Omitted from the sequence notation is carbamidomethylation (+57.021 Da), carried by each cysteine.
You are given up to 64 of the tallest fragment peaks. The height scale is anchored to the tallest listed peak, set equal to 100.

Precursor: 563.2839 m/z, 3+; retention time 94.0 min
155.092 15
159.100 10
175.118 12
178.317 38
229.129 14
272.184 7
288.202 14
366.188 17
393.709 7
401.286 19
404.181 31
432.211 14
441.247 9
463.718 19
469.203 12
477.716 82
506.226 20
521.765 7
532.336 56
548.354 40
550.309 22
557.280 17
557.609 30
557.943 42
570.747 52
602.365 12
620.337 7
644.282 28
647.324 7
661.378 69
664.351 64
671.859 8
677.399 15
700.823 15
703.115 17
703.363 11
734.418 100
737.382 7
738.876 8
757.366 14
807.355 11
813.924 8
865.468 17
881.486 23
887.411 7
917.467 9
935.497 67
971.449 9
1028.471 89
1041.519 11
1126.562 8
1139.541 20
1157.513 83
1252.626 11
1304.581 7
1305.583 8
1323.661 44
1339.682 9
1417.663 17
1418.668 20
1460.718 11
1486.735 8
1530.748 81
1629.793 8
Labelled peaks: 159.100 = z1, 175.118 = y1, 229.129 = c2, 272.184 = z2, 288.202 = y2, 366.188 = c3, 401.286 = y3, 404.181 = b7^2, 441.247 = y7^2, 469.203 = b8-17^2, 477.716 = b8^2, 506.226 = b9^2, 532.336 = z4, 548.354 = y4, 550.309 = c5, 557.280 = prec-18^3, 557.609 = prec-17^3, 557.943 = prec-17^3+i, 570.747 = b10^2, 644.282 = b11^2, 647.324 = b6, 661.378 = z5, 664.351 = c6, 677.399 = y5, 700.823 = b12^2, 734.418 = y6, 738.876 = y12^2, 757.366 = b13^2, 807.355 = b7, 865.468 = z7, 881.486 = y7, 971.449 = c8, 1028.471 = c9, 1041.519 = y8, 1139.541 = z9, 1157.513 = c10, 1252.626 = z10, 1304.581 = c11, 1305.583 = c11+i, 1323.661 = z11, 1339.682 = y11, 1417.663 = c12, 1418.668 = c12+i, 1460.718 = z12, 1530.748 = c13
Suggested sequence: NPHALNCFGEFILR, 99%
Molecular formula: C76H114N22O20S
Theoretical neutral mass: 1686.8300 Da
Error: -0.1 ppm

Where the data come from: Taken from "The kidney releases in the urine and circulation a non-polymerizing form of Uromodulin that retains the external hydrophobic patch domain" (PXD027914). Sample conditions: organism: Homo sapiens; method: Orbitrap Fusion Lumos, trypsin digest, EThcD. Protease: trypsin. Fragmentation technique: EThcD.